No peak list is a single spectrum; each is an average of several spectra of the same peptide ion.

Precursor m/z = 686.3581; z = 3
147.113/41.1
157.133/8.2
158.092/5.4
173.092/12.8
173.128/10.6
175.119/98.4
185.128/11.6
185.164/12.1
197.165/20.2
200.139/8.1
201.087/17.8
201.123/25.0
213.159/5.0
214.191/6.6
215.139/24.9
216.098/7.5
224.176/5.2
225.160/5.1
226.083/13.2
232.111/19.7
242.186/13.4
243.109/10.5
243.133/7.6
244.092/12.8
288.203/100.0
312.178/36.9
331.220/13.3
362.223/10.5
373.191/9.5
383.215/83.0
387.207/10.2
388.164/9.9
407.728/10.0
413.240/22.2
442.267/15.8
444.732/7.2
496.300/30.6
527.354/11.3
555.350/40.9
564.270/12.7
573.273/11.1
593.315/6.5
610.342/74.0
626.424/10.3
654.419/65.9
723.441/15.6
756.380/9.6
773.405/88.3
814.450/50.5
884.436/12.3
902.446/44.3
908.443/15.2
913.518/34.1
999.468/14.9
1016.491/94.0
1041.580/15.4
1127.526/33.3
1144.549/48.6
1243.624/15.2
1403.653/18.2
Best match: KIAEIVC(cam)VQNEYNIAHR
ID confidence: 99%
Calculated mass: 2056.0524 Da
Bond coverage: 14 of 16
Residues whose order the peaks leave open: K1-I2, A3-E4
Assignments:
ion	m/z
int. IA-CO	157.133
y1-NH3+	158.092
int. AE-CO	173.092
y1+	175.119
int. IA	185.128
int. IV-CO	185.164
int. AE	201.087
int. IV	213.159
a2+	214.191
int. EI-CO	215.139
int. NE-CO	216.098
b2-H2O+	224.176
b2-NH3+	225.160
int. NE-H2O	226.083
b2+	242.186
int. QN	243.109
int. EI	243.133
int. NE	244.092
y2+	312.178
int. IVC(cam)	373.191
y3+	383.215
y6++	387.207
int. C(cam)VQ	388.164
b7++	407.728
int. AEIV	413.240
b4+	442.267
y4+	496.300
a5+	527.354
b5+	555.350
y9-NH3++	564.270
y5-NH3+	593.315
y5+	610.342
a6+	626.424
b6+	654.419
y6-NH3+	756.380
y6+	773.405
b7+	814.450
y7-H2O+	884.436
y7+	902.446
y15++	908.443
b8+	913.518
y8-NH3+	999.468
y8+	1016.491
b9+	1041.580
y9-NH3+	1127.526
y9+	1144.549
y10+	1243.624
y11+	1403.653

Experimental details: Taxon: Escherichia coli. Fragmentation: HCD.